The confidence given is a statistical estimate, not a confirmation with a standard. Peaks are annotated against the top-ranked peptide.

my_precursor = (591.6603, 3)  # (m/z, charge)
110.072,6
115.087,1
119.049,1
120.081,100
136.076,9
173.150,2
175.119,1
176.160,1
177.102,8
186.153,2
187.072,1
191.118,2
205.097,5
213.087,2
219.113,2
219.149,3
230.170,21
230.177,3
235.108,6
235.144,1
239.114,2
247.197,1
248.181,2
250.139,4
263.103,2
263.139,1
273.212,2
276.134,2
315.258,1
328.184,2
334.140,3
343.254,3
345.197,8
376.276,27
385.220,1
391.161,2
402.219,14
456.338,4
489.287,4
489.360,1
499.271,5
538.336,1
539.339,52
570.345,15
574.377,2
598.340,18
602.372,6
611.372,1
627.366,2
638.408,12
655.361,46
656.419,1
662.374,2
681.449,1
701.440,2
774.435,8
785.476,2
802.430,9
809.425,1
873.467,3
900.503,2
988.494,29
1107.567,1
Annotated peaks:
* 376.276 = y1+ +K[+229.1629]
* 539.339 = y2+ +Y
* 638.408 = y3+ +V
* 785.476 = y4+ +F
* 900.503 = y5+ +D
* 345.197 = b1+ +[+229.1629]-D
* 402.219 = b2+ +G
* 499.271 = b3+ +P
* 598.340 = b4+ +V
* 655.361 = b5+ +G
* 802.430 = b6+ +F
* 873.467 = b7+ +A
* 988.494 = b8+ +D
* 570.345 = a4+
* 627.366 = a5+
* 774.435 = a6+
* 177.102 = internal GF-CO
* 187.072 = internal AD
* 191.118 = internal FA-CO
* 205.097 = internal GF
* 219.113 = internal FA
* 235.108 = internal DF-CO
* 235.144 = internal VY-CO
* 263.103 = internal DF
* 263.139 = internal VY
* 276.134 = internal GFA
* 334.140 = internal FAD
* 391.161 = internal GFAD
* 120.081 = immonium F
* 136.076 = immonium Y
* 230.170 = intact tag
Peptide call: [+229.1629]-DGPVGFADFVYK[+229.1629]
Conf.: near certain
Alternative assignments: nothing close
Elemental formula: C79[13C]8H127N15[15N]2O22; Precursor mass error: +2.3 ppm; Intensity explained: 86%; Cleavages seen: 11 of 11; Source protein: Exportin-T (XPOT, O43592); Protein's organism: Homo sapiens; Residues whose order the peaks leave open: none

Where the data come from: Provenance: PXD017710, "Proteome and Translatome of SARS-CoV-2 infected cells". This sample is of Homo sapiens origin. Recorded for this sample: run type: fraction series; material: cells; fraction: 5. Enzymatic digestion was performed using trypsin. MS instrument: Q Exactive HF | fragmentation: HCD.